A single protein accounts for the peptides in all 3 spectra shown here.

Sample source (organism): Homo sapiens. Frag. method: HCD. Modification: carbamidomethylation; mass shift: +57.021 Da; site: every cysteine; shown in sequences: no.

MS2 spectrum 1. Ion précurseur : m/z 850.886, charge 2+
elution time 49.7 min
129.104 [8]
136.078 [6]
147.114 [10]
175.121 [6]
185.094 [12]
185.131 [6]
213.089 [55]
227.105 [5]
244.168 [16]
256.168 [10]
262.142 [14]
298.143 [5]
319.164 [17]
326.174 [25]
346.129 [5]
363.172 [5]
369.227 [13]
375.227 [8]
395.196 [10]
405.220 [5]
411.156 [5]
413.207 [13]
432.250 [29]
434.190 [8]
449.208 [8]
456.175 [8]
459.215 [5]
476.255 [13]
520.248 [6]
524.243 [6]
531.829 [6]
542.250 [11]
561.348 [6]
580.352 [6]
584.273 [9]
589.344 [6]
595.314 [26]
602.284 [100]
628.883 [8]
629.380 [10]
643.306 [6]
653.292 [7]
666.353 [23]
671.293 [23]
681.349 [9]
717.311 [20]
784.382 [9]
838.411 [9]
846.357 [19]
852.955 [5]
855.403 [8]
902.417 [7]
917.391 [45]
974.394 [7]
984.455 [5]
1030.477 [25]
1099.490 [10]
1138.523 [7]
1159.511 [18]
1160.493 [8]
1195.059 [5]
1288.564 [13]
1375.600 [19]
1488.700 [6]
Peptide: PDLSEELAEDPADGDK (confidence 99%)
What each peak is: 147.114 [y1+]; 262.142 [y2+]; 319.164 [y3+]; 434.190 [y4+]; 602.284 [y6+]; 717.311 [y7+]; 846.357 [y8+]; 917.391 [y9+]; 1030.477 [y10+]; 1159.511 [y11+]; 1288.564 [y12+]; 1375.600 [y13+]; 213.089 [b2+]; 326.174 [b3+]; 413.207 [b4+]; 542.250 [b5+]; 671.293 [b6+]; 784.382 [b7+]; 984.455 [b9+]; 1099.490 [b10+]; 129.104 [y1-H2O+]; 584.273 [y6-H2O+]; 395.196 [b4-H2O+]; 524.243 [b5-H2O+]; 185.094 [a2+]; 185.131 [internal LA]; 346.129 [internal SEE]; 456.175 [internal PADGD]; 459.215 [internal LSEE]

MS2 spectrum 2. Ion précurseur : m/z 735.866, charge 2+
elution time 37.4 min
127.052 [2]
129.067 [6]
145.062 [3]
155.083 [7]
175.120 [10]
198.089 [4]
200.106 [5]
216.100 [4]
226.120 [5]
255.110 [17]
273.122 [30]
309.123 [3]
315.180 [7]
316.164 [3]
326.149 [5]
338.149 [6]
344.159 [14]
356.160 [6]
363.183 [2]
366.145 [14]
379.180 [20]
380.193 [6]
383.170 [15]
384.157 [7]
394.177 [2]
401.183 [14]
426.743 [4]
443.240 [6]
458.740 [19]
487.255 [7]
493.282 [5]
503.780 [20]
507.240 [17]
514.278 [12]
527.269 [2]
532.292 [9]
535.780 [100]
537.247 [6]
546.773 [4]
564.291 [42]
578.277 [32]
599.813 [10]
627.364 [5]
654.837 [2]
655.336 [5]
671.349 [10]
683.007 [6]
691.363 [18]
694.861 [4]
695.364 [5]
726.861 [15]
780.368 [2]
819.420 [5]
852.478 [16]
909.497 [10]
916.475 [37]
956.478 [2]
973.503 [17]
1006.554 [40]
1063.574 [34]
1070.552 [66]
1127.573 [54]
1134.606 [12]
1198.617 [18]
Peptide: GSQAGPGPQLAQGM[Oxidation]R (confidence 99%)
What each peak is: 175.120 [y1+]; 379.180 [y3+]; 507.240 [y4+]; 578.277 [y5+]; 691.363 [y6+]; 819.420 [y7+]; 916.475 [y8+]; 458.740 [y8++]; 973.503 [y9+]; 487.255 [y9++]; 1070.552 [y10+]; 535.780 [y10++]; 1127.573 [y11+]; 564.291 [y11++]; 1198.617 [y12+]; 599.813 [y12++]; 145.062 [b2+]; 273.122 [b3+]; 344.159 [b4+]; 401.183 [b5+]; 780.368 [b9+]; 315.180 [y3-CH4SO+]; 443.240 [y4-CH4SO+]; 514.278 [y5-CH4SO+]; 627.364 [y6-CH4SO+]; 852.478 [y8-CH4SO+]; 426.743 [y8-CH4SO++]; 909.497 [y9-CH4SO+]; 956.478 [y9-NH3+]; 1006.554 [y10-CH4SO+]; 503.780 [y10-CH4SO++]; 527.269 [y10-NH3++]; 1063.574 [y11-CH4SO+]; 532.292 [y11-CH4SO++]; 1134.606 [y12-CH4SO+]; 127.052 [b2-H2O+]; 255.110 [b3-H2O+]; 326.149 [b4-H2O+]; 383.170 [b5-H2O+]; 384.157 [b5-NH3+]; 537.247 [b7-H2O+]; 316.164 [a4+]; 726.861 [precursor-H2O++]; 129.067 [internal AG]; 155.083 [internal GP]; 198.089 [internal SQ-H2O]; 200.106 [internal QA]; 216.100 [internal SQ]; 226.120 [internal PQ]; 493.282 [internal PGPQL]

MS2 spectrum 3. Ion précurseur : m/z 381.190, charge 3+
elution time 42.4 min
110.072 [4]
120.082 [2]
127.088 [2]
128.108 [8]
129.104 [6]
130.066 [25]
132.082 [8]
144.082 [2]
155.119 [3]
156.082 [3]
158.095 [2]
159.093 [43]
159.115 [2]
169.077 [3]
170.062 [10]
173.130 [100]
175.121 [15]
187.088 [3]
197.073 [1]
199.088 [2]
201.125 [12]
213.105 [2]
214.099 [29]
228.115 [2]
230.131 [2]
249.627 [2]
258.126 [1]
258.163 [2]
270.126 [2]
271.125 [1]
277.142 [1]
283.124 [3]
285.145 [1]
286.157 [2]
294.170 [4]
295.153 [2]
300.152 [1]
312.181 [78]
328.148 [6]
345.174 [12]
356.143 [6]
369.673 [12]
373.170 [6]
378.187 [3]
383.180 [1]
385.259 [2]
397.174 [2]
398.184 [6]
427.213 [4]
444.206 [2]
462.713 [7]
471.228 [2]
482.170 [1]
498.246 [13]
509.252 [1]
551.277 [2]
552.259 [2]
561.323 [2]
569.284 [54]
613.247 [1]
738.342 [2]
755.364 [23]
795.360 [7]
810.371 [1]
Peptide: TVWWAADHR (confidence 99%)
What each peak is: 175.121 [y1+]; 312.181 [y2+]; 427.213 [y3+]; 498.246 [y4+]; 249.627 [y4++]; 569.284 [y5+]; 285.145 [y5++]; 755.364 [y6+]; 378.187 [y6++]; 471.228 [y7++]; 201.125 [b2+]; 158.095 [y1-NH3+]; 294.170 [y2-H2O+]; 295.153 [y2-NH3+]; 551.277 [y5-H2O+]; 552.259 [y5-NH3+]; 738.342 [y6-NH3+]; 369.673 [y6-NH3++]; 462.713 [y7-NH3++]; 173.130 [a2+]; 230.131 [internal WA-CO]; 258.126 [internal WA]; 258.163 [internal VW-CO]; 286.157 [internal VW]; 345.174 [internal WW-CO]; 373.170 [internal WW]; 444.206 [internal WWA]; 110.072 [immonium H]; 159.093 [immonium W]

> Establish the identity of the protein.
Dynein axonemal assembly factor 8 (DNAAF8, Q8IYS4).

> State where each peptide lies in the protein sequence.
PDLSEELAEDPADGDK (63-78), TVWWAADHR (289-297), GSQAGPGPQLAQGMR (355-369).

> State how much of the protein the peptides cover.
Coverage 8% (40/520 residues).